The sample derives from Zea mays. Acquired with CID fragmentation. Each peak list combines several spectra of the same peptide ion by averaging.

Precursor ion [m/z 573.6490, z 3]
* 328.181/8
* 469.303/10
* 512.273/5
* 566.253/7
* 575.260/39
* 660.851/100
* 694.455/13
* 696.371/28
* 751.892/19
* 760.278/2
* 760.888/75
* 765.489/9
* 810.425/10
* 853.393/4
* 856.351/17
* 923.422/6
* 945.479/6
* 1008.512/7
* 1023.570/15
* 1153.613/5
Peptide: VVEAPAEEEAPKPKPK [99%]
Share of listed intensity explained: 67%
Peaks accounted for: y4 (469.303), y6 (694.455), y7 (765.489), y9 (1023.570), y12^2 (660.851), y14^2 (760.888), y15^2 (810.425), b3 (328.181), y14-H2O^2 (751.892)